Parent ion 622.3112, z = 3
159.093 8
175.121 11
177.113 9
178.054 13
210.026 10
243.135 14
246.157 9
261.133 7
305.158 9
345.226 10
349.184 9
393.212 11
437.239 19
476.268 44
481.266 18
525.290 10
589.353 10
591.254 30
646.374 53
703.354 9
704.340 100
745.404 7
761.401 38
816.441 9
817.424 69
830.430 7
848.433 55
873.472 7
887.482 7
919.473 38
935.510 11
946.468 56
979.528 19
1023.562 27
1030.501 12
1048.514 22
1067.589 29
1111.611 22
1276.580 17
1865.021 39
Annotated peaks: 704.340 b5 | 817.424 b6 | 946.468 b7 | 848.433 y8 | 646.374 y6 | 476.268 y4 | 761.401 y7 | 919.473 y9 | 591.254 b4 | 1048.514 y10 | 1276.580 b11 | 243.135 EI internal | 1030.501 y10-H2O | 175.121 y1 | 345.226 y3 | 589.353 y5 | 246.157 y2 | 830.430 y8-H2O
Peptide: (+43.01)-RFDEILEASDGIMVAR - 75%
Precursor neutral mass: 1863.912 Da

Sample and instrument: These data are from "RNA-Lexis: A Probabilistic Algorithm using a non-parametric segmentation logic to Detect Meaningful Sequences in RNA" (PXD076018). Sample species: Homo sapiens. The digestion used trypsin. Data were collected on Orbitrap Exploris 480. The software merged each recognised isotope cluster into one peak at charge 1.